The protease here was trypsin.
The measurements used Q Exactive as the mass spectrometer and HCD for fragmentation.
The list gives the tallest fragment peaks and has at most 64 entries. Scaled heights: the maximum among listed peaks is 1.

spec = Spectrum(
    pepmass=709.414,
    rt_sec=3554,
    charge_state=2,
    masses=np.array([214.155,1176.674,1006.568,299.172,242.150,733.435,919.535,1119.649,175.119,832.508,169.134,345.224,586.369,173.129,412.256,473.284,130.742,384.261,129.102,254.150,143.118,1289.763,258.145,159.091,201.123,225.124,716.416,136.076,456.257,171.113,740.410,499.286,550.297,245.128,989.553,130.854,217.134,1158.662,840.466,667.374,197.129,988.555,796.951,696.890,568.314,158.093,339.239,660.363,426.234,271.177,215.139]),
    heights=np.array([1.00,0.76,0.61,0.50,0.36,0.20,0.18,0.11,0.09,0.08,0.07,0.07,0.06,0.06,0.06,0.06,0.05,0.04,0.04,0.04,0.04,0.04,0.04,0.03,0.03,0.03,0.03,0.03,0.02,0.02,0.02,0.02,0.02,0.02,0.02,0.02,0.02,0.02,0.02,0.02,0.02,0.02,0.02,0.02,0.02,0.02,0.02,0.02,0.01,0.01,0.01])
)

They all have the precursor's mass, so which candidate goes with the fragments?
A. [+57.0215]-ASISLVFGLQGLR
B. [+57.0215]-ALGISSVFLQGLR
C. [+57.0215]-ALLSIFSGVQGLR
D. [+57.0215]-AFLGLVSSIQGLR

Best fit: B
The number of matched b and y ions is 5 for A, 15 for B, 7 for C and 5 for D.

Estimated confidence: 85%
Fragment annotation:
143.118 → internal LG-CO
158.093 → y1-NH3
171.113 → internal LG
173.129 → internal IS-CO
175.119 → y1
201.123 → internal IS
214.155 → a2
242.150 → b2
258.145 → internal GIS
271.177 → a3
299.172 → b3
345.224 → y3
384.261 → a4
412.256 → b4
456.257 → y4-NH3
473.284 → y4
499.286 → b5
568.314 → b6-H2O
586.369 → y5
667.374 → b7-H2O
716.416 → y6-NH3
733.435 → y6
832.508 → y7
919.535 → y8
988.555 → y9-H2O
989.553 → y9-H2O iso1
1006.568 → y9
1119.649 → y10
1158.662 → y11-H2O
1176.674 → y11
1289.763 → y12